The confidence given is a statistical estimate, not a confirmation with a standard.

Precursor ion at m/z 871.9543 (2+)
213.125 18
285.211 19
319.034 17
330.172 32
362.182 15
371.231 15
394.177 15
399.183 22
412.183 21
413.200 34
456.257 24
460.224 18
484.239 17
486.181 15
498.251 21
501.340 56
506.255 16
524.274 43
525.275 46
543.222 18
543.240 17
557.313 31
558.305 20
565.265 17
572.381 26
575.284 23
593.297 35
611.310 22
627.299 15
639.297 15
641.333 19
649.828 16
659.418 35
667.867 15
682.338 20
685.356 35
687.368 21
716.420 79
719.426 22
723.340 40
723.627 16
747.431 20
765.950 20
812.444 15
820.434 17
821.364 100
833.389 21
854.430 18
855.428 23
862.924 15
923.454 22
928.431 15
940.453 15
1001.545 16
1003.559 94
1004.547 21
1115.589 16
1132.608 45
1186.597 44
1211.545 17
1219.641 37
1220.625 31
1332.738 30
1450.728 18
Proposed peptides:
1) (pyro)-QVAELSEC(pam)IGSALIQK | very high
Precursor error: +1.2 ppm | Matched intensity: 33% | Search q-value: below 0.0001 | Source protein: Long-chain-fatty-acid--CoA ligase 1 (ACSL1, P33121) | Precursor neutral mass: 1741.894 Da | Order not fixed by the main ion series: Q1-E4, C8-I9, L13-K16
Assignments: 371.231 -> y3-NH3 | 501.340 -> y4 | 506.255 -> b5-H2O | 524.274 -> b5 | 572.381 -> y5 | 593.297 -> b6-H2O | 611.310 -> b6 | 659.418 -> y6 | 716.420 -> y7 | 1003.559 -> y9 | 1115.589 -> y10-NH3 | 1132.608 -> y10 | 1219.641 -> y11 | 1332.738 -> y12 | 1450.728 -> b14-H2O

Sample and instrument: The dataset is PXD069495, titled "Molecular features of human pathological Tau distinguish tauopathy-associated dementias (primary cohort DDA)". Sample origin: Homo sapiens. Sample conditions: material: cerebral cortex; clinical group: chronic traumatic encephalopathy; extract: sarkosyl-insoluble fraction. The digestion used trypsin. Acquisition was done on timsTOF Pro.